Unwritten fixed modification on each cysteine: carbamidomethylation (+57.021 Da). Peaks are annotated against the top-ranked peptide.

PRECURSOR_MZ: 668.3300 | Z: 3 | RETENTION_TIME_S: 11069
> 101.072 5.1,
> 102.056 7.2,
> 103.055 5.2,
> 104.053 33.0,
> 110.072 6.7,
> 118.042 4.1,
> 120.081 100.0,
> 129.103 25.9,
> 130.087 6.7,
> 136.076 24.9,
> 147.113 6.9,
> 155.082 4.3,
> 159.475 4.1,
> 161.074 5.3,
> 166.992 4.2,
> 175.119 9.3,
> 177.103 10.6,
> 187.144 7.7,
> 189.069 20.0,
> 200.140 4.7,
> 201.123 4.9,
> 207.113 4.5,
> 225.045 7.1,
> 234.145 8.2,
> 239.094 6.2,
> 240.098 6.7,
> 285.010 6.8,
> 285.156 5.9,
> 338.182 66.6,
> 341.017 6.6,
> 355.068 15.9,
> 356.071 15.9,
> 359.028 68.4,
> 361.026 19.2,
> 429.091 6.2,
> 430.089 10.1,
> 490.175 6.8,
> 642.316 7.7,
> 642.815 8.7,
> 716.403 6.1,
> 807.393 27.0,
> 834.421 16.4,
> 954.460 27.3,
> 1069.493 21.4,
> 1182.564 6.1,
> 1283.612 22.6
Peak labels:
mz,ion
102.056,imm E
104.053,imm M
120.081,imm F
136.076,imm Y
161.074,a2
175.119,y1
189.069,b2
201.123,int(VT)
285.156,int(GNL)
338.182,y2
490.175,b5-NH3
642.316,y10++
642.815,y10++ isotope
807.393,y6
954.460,y7
1069.493,y8
1182.564,y9
1283.612,y10
Proposed peptides:
1) MGFGNLVTLDFPKEDYR isolated at M+1 (0.80)
2) MGFGN(deam)LVTLDFPKEDYR (0.10)
Neutral mass: 2001.968 Da (M+1 peak)

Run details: Biological source: Homo sapiens. Sample conditions: material: peripheral blood mononuclear cells; treatment: inflammatory stimulation plus dexamethasone; extract: cytoplasmic proteins. The peptides come from proteins digested with trypsin. Fragmentation | HCD.